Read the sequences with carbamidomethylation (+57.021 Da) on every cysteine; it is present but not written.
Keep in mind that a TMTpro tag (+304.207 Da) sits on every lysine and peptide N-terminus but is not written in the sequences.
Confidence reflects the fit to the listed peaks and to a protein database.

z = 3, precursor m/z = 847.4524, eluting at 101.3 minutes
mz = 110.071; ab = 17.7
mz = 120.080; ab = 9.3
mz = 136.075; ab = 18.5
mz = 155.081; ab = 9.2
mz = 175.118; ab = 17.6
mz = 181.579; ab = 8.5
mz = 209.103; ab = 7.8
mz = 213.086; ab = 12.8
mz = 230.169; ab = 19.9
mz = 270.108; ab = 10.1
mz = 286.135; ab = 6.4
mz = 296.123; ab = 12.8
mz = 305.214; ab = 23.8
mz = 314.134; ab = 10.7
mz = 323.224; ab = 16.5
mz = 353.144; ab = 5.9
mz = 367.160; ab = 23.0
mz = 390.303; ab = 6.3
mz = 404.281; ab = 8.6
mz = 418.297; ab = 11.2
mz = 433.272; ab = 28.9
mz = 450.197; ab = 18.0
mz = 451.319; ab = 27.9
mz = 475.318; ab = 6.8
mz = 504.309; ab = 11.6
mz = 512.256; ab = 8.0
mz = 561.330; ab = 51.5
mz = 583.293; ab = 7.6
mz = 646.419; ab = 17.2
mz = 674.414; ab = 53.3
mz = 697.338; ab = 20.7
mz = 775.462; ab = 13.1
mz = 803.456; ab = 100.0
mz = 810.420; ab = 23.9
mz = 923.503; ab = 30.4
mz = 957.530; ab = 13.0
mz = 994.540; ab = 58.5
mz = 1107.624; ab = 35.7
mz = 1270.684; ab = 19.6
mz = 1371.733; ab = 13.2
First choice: QAGIEPGPDTYLALLNAHAER [99%]
Mods: only the fixed ones
Chemical formula: C106[13C]7H179N29[15N]2O35
Calculated monoisotopic mass: 2539.3355 Da
Precursor error: -0.1 ppm
Intensity explained: 80%
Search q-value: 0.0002
Explained peaks:
imm H	110.071
imm Y	136.075
int PG	155.081
y1	175.118
int AH	209.103
int PD	213.086
int GPD	270.108
int PDT-H2O	296.123
cleaved tag	305.214
int PDT	314.134
int PGPD	367.160
b1	433.272
b2	504.309
y4	512.256
b3	561.330
y5	583.293
a4	646.419
b4	674.414
y6	697.338
a5	775.462
b5	803.456
y7	810.420
y8	923.503
b7	957.530
y9	994.540
y10	1107.624
y12	1371.733

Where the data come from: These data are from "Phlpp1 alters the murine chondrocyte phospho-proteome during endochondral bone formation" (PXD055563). The sample comes from Mus musculus. Sample details: material: chondrocytes; extract: total protein (unenriched); fraction: 02. Digestion enzyme: trypsin. Source instrument: Orbitrap Fusion Lumos.